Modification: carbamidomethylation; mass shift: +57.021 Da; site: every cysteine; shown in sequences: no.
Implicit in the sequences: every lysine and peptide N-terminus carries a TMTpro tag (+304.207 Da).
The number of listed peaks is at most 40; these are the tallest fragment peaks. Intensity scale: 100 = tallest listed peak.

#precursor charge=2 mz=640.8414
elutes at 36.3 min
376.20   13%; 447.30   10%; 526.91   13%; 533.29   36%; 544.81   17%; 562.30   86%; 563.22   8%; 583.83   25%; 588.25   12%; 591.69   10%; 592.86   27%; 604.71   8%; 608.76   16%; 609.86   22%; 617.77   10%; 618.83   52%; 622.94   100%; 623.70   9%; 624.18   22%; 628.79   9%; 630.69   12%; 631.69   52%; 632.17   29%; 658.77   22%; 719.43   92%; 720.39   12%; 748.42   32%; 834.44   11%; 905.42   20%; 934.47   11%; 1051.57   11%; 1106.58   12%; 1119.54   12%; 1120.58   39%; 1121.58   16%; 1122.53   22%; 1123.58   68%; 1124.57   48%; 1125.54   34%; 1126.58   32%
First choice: AADGESVTAR
Estimated confidence: very high
Modified residues: only the fixed ones
Molecular formula: C46[13C]7H90N14[15N]2O20
Error: -0.8 ppm
Organism: Streptomyces formicae
Measured neutral mass: 1279.668 Da
Peak assignments: 376.20: b1, 447.30: b2, 533.29: y5, 562.30: b3, 563.22: b3 13C, 631.69: prec-H2O 2+, 719.43: y7, 720.39: y7 13C, 748.42: b5, 834.44: y8, 905.42: y9, 934.47: b7, 1106.58: b9

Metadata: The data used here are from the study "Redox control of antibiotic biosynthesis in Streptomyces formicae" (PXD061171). Species of origin: Streptomyces formicae. Conditions of this sample: material: whole-cell biomass; medium: SFM agar; time: 5 days growth. Protein digestion was performed with trypsin. Acquired on Orbitrap Eclipse with CID. Low-resolution MS/MS; allow 0.5 m/z on fragment masses.